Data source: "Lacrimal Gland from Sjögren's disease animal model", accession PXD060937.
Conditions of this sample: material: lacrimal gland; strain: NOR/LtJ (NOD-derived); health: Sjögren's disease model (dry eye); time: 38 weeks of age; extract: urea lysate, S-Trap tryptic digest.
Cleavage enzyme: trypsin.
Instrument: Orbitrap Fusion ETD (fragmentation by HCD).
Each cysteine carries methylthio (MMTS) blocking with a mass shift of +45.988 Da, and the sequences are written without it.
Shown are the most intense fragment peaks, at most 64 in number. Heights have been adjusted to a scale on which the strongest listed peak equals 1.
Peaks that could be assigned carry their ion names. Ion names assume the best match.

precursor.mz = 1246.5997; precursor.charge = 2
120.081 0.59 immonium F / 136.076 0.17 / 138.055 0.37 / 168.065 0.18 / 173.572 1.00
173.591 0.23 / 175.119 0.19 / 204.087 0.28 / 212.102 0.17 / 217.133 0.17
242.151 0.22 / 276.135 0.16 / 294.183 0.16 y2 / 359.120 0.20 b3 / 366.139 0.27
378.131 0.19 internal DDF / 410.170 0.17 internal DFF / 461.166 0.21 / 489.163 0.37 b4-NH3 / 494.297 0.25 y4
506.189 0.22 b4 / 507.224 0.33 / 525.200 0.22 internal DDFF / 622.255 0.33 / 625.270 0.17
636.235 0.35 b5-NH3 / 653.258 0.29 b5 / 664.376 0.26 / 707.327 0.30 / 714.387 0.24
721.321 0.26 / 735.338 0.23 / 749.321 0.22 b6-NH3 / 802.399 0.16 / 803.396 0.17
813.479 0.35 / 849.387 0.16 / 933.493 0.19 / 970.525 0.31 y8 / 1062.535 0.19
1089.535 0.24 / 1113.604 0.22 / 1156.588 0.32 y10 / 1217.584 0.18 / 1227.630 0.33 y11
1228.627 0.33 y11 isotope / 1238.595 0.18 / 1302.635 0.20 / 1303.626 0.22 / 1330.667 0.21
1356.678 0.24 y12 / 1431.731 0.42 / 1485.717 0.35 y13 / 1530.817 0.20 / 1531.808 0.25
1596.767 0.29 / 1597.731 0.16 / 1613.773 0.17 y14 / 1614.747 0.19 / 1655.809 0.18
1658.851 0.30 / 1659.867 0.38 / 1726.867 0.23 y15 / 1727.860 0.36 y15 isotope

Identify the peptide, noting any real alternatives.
{"QDDFFILQEEAADSFLESIFK": 0.99}

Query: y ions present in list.
y2, y4, y8, y10, y11, y12, y13, y14 and y15.